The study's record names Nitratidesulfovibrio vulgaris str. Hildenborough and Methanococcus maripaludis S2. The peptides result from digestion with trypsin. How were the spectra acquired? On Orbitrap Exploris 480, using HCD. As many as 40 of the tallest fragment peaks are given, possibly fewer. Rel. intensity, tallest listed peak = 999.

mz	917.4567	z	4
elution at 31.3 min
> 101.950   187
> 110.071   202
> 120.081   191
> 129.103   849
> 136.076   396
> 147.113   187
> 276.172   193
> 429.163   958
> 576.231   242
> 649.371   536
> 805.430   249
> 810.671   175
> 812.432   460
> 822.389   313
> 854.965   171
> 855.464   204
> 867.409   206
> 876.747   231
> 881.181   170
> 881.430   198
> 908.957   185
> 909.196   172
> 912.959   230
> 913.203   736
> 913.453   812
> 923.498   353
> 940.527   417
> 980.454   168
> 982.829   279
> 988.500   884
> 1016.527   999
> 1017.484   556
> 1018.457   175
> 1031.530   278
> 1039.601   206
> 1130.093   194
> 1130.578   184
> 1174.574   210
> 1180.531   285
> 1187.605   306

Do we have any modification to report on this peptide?
Affirmative: cyclisation to pyroglutamate on the N-terminus.

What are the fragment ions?
mz,ion
110.071,imm H
120.081,imm F
129.103,y1-H2O
136.076,imm Y
147.113,y1
276.172,int FK
429.163,b4
576.231,b5
649.371,y5
805.430,y13(2+)
812.432,y6
822.389,b22(3+)
854.965,y14(2+)
855.464,y14(2+)+i
876.747,b23(3+)
912.959,parent-H2O(4+)
913.203,parent-NH3(4+)
913.453,parent-NH3(4+)+i
923.498,y15(2+)
940.527,y7
988.500,y25(3+)
1016.527,y17(2+)
1039.601,y8
1130.093,y19(2+)
1180.531,b10
1187.605,y20(2+)

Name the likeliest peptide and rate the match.
(-17.03)-QTTDFKPSEYLDNIGEHVVGHNYVKYPYNKK 99%

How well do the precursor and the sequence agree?
The error is +5.1 ppm relative to the theoretical m/z of 917.4520.